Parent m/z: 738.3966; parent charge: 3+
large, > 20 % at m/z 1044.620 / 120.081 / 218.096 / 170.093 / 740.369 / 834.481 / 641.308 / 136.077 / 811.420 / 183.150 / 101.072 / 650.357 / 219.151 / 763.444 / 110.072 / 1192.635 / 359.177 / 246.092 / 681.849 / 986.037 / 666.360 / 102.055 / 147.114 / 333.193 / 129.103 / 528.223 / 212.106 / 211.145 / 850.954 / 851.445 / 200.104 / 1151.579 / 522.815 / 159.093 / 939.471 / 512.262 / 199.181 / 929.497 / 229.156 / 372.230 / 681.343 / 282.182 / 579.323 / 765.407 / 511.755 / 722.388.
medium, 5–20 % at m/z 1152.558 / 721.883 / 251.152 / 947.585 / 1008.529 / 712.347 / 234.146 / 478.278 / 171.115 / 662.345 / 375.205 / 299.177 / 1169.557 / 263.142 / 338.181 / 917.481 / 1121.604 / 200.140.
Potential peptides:
- FDHGAIVAQTEPLAIATMLSK	99%
Mods: none; Elemental formula: C99H161N25O30S; Precursor error: +5.3 ppm; Explained intensity: 48%; Organism: Saccharomyces cerevisiae; Measured neutral mass: 2212.168 Da
Matched peaks:
mz,ion
147.114,y1
234.146,y2
478.278,y4
579.323,y5
650.357,y6
763.444,y7
834.481,y8
1044.620,y10
522.815,y10^2+
528.223,b5
641.308,b6
740.369,b7
811.420,b8
939.471,b9
1169.557,b11
129.103,y1-H2O
511.755,b10-H2O^2+
1152.558,b11-NH3
681.343,b13-H2O^2+
681.849,b13-NH3^2+
282.182,internal PLA
101.072,imm Q
102.055,imm E
110.072,imm H
120.081,imm F
512.262,b10-H2O^2+ 13C

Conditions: The sample comes from Saccharomyces cerevisiae. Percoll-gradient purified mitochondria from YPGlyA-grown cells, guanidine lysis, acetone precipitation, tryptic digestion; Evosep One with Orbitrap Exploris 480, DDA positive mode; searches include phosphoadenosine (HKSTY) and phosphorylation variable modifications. The sample: material: mitochondria; genotype: wild type; method: Orbitrap Exploris 480, DDA positive mode. The proteins had been digested by trypsin. Frag. method: HCD.